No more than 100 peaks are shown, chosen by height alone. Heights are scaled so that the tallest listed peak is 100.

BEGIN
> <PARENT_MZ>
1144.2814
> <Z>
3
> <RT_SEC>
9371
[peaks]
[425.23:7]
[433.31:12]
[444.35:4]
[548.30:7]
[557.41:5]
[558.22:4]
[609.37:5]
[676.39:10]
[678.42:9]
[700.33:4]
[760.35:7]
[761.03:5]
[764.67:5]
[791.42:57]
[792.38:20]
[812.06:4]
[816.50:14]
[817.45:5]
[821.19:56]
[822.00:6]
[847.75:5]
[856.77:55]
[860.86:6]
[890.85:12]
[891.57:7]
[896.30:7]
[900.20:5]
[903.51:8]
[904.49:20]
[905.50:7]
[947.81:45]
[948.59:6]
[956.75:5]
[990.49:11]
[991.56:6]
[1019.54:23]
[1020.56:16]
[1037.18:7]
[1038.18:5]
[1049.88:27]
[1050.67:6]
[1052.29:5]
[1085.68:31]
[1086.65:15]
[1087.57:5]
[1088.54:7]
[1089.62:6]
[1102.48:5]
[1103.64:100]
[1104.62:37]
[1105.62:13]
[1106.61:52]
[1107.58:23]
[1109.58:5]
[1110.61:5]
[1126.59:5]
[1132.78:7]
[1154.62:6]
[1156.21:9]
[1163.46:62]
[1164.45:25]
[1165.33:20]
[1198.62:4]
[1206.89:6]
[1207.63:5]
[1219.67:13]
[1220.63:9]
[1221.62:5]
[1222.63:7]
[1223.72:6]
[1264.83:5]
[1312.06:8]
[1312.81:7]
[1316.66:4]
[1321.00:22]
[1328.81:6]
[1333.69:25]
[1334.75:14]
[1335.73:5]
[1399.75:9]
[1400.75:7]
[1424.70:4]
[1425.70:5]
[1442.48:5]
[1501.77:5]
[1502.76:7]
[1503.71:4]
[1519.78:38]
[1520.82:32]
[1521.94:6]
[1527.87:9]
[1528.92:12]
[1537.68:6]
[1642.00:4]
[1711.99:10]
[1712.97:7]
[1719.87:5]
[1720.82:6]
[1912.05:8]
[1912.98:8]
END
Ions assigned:
y2 433.31
b2 444.35
y3 548.30
b3 557.41
y4 676.39
y11++ 760.35
y5 791.42
y5 isotope 792.38
b13-H2O++ 812.06
b5 816.50
b5 isotope 817.45
b13++ 821.19
b14++ 856.77
b15++ 900.20
b6 903.51
y6 904.49
y6 isotope 905.50
b16-H2O++ 947.81
b16++ 956.75
b7 990.49
b7 isotope 991.56
y7 1019.54
y7 isotope 1020.56
b17++ 1049.88
y17++ 1052.29
b8-H2O 1085.68
y8-H2O 1088.54
b8 1103.64
b8 isotope 1104.62
y8 1106.61
y8 isotope 1107.58
b19++ 1163.46
y9 1219.67
y9 isotope 1220.63
y10-NH3 1316.66
b22++ 1321.00
b10 1328.81
y10 1333.69
y10 isotope 1334.75
b11 1399.75
b11 isotope 1400.75
y11-H2O 1501.77
y11-NH3 1502.76
y11-NH3 isotope 1503.71
y11 1519.78
y11 isotope 1520.82
b12 1527.87
b14 1711.99
b14 isotope 1712.97
y13 1719.87
y13 isotope 1720.82
b16 1912.05
b16 isotope 1912.98
Suggested sequence: [TMT6plex]-TILMQSSLPQAQLASIWNLSDIDQDGK[TMT6plex] (prob. 99%)
PTMs: a TMT 6/10/11-plex tag on the N-terminus and a TMT 6/10/11-plex tag on K27; Elemental formula: C145[13C]8H250N36[15N]2O48S; Intensity explained: 75%; Backbone bonds with an ion: 22 of 26; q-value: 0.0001; Protein: Intersectin-1 (ITSN1, Q15811); Location: 247-273; Taxon: Homo sapiens; Neutral mass: 3429.822 Da; Stretches of unproven order: T1-I2, M4-Q5, P9-Q10, G26-K27

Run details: Biological source: Homo sapiens. Experimental condition: fraction: 5. Digestion protease: trypsin. Mass spectrometer: Orbitrap Fusion Lumos. Fragmentation method: CID. Fragments were measured at unit resolution, so match them within 0.5 m/z.